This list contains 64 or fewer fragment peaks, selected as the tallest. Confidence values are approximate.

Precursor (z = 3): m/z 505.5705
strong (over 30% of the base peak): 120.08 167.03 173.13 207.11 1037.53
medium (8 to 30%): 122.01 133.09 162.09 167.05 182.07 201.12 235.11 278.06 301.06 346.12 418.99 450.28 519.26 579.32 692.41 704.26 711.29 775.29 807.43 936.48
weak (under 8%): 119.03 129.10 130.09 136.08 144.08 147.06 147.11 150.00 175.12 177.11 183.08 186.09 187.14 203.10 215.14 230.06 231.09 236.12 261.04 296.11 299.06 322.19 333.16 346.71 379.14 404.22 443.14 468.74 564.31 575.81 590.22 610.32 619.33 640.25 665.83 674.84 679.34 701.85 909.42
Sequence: C[Methylthio]QSLTEDLEFRK [almost certain, 99%]
Modified residues: methylthio (MMTS) blocking on C1; Precursor mass error: -0.5 ppm; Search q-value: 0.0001; Organism: Homo sapiens; Residues the ladder does not order: C1-Q2, F10-R11
Peak identities:
mz,ion
147.11,y1
450.28,y3
579.32,y4
692.41,y5
346.71,y5 2+
807.43,y6
404.22,y6 2+
936.48,y7
468.74,y7 2+
1037.53,y8
519.26,y8 2+
575.81,y9 2+
619.33,y10 2+
278.06,b2
129.10,y1-H2O
130.09,y1-NH3
610.32,y10-H2O 2+
674.84,y11-NH3 2+
261.04,b2-NH3
122.01,a1
346.12,int TED
120.08,imm F

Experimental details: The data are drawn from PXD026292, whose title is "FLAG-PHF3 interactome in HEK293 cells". This sample is of Homo sapiens origin. Recorded for this sample: strain: HEK293T; material: cells (anti-FLAG immunoprecipitate); time: 48 h after transfection; extract: glycine eluate, trypsin digest. Proteolytic enzyme: trypsin. Instrument: Q Exactive (fragmentation by HCD).